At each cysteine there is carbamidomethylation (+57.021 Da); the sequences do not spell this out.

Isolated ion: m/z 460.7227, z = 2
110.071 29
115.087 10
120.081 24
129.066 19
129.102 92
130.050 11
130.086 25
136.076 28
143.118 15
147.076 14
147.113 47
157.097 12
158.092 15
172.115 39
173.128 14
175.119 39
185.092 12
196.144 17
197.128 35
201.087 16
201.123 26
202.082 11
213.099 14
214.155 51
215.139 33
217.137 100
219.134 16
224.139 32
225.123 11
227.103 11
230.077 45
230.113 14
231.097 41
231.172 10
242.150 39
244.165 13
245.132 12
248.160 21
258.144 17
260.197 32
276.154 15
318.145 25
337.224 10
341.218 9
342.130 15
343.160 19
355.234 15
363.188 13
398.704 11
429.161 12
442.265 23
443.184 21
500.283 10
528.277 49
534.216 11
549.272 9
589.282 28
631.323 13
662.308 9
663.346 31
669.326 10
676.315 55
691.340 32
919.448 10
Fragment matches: y(1) +K 147.113, y(2) +T 248.160, y(3) +D 363.188, y(5) +PE 589.282, y(6) +S 676.315, b(2) +MI 245.132, y(1)-H2O 129.102, y(1)-NH3 130.086, a(2) 217.137
Possible sequences:
1. MISPEDTK	0.98
Modifications: none
Formula: C38H65N9O15S
Matched intensity: 26%
Protein match: Recoverin (RCVRN, P21457)
Taxon: Bos taurus
Order not shown by the fragments: M1-I2, P4-E5

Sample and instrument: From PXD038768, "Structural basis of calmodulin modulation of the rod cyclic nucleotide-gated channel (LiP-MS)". This sample is of Bos taurus origin. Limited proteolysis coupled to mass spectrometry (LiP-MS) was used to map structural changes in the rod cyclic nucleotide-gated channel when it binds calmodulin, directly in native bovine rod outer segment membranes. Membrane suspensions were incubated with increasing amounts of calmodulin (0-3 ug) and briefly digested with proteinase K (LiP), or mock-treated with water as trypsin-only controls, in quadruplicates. Recorded for this sample: material: rod outer segment membranes. The digestion used trypsin. Instrument used: Orbitrap Exploris 480. Fragmentation used: HCD.